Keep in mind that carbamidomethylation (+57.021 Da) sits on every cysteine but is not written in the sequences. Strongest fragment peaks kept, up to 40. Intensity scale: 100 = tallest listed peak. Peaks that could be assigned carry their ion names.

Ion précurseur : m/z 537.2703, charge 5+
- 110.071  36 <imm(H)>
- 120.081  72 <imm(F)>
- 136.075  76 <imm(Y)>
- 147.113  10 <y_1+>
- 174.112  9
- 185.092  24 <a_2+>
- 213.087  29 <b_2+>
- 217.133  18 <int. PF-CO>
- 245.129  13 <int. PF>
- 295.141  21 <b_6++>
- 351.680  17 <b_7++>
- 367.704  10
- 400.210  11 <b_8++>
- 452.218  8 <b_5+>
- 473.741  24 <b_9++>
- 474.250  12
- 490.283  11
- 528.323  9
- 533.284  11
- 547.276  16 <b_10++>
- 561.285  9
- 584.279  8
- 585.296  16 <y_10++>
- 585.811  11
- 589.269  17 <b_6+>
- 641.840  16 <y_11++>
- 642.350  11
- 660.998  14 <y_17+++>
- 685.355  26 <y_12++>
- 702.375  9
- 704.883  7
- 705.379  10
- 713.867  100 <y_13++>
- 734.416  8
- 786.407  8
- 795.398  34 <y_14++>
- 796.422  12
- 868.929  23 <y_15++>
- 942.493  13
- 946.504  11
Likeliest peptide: PDPAAHLPFFYGSISRAEAEEHLK
Estimated confidence: 99%
Mass error: -3.2 ppm | Cleavages seen: 12 of 23 | Protein's organism: Homo sapiens | Neutral mass: 2681.315 Da

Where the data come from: Source organism: Homo sapiens. Proteolysis: trypsin. Ion dissociation was performed by HCD.